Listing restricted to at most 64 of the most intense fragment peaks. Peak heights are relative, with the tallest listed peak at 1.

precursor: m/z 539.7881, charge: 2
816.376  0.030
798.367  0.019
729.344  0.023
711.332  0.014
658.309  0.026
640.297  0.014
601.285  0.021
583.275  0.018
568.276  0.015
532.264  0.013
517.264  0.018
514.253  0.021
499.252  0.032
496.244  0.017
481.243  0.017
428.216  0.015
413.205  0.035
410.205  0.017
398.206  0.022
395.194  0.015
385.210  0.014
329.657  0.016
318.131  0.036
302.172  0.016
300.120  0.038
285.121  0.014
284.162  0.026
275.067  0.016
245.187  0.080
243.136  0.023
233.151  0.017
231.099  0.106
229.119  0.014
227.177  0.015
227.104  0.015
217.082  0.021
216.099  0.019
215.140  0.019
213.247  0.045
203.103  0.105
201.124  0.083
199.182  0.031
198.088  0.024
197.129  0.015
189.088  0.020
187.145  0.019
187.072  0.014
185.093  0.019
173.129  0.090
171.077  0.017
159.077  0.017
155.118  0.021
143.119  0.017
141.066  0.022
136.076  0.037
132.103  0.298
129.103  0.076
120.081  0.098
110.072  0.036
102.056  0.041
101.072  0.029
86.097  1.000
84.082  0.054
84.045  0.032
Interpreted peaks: 132.103 y1+ | 245.187 y2+ | 231.099 b2+ | 318.131 b3+ | 532.264 b5+ | 227.177 y2-H2O+ | 300.120 b3-H2O+ | 413.205 b4-H2O+ | 514.253 b5-H2O+ | 601.285 b6-H2O+ | 658.309 b7-H2O+ | 729.344 b8-H2O+ | 816.376 b9-H2O+ | 203.103 a2+ | 141.066 int(AS-H2O) | 159.077 int(AS) | 171.077 int(TS-H2O) | 173.129 int(SL-CO) | 187.145 int(LT-CO) | 189.088 int(TS) | 197.129 int(LT-H2O) | 198.088 int(SGA-H2O) | 201.124 int(SL) | 215.140 int(LT) | 216.099 int(SGA) | 217.082 int(ES) | 284.162 int(SLT-H2O) | 302.172 int(SLT) | 84.045 imm. E-H2O | 86.097 imm. L/I | 102.056 imm. E
Putative peptide: TESLTSGASLL, probability 99%
Modified residues: none; Calculated monoisotopic mass: 1077.5554 Da; Precursor error: +5.8 ppm; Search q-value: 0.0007; Organism: Homo sapiens

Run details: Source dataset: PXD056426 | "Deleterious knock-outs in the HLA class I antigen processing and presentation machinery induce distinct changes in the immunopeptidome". Species: Homo sapiens. The sample: strain: HAP1; material: cultured cells; extract: HLA class I immunopeptides (W6/32 immunoprecipitation). Sample preparation did not include digestion with a protease. Spectra were acquired by HCD fragmentation; the instrument was Q Exactive HF.